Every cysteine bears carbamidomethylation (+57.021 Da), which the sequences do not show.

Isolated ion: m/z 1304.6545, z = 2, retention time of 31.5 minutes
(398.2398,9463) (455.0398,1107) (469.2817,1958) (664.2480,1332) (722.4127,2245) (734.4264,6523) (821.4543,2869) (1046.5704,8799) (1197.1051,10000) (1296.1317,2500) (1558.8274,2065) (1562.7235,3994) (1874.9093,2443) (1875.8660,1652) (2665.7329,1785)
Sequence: GGTPPQQQQQQQQQPGASPPAAPGPK
Posterior probability: 0.90
Error: +5.9 ppm; Intensity explained: 86%; Backbone bonds with an ion: 7 of 25; Protein: Glutaminase kidney isoform, mitochondrial (Gls, D3Z7P3); Residues: 86-111; Neutral mass: 2607.294 Da
Explained peaks: y4 at 398.24, y5 at 469.28, y8 at 734.43, y9 at 821.45, y12 at 1046.57, y23(2+) at 1197.11, precursor-NH3(2+) at 1296.13, y16 at 1558.83, b14 at 1562.72, b18 at 1874.91

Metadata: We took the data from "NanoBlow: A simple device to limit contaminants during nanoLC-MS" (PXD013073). The sample analysed here came from Mus musculus. Recorded for this sample: material: brain tryptic digest; dose: 100 ng peptide injected. Proteolysis was carried out with trypsin. Precursors were fragmented using HCD; instrument: Q Exactive.